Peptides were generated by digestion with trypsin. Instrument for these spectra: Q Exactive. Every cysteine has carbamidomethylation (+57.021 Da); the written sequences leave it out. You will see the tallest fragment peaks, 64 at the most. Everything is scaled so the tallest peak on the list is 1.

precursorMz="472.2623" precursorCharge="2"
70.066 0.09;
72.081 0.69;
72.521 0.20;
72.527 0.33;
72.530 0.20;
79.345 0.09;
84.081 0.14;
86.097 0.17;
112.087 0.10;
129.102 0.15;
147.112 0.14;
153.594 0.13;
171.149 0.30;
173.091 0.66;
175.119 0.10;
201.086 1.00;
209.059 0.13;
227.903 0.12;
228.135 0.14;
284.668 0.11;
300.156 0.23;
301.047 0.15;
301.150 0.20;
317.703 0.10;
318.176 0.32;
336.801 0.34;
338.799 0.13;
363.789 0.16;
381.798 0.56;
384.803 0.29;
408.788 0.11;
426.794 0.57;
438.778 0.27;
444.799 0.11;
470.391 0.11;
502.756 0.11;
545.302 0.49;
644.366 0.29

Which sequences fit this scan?
AEVVGAVNGK 99%

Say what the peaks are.
72.081: Imm-V
84.081: Imm-K-NH3
129.102: y1-H2O
147.112: y1
173.091: a2
201.086: b2
228.135: int. VGA
300.156: b3
301.150: y3-NH3
318.176: y3
545.302: y6
644.366: y7

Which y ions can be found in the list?
y1, y3, y6 and y7.

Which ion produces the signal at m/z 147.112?
The identity of the m/z 147.112 peak is y1: the last residue (K), charge 1+.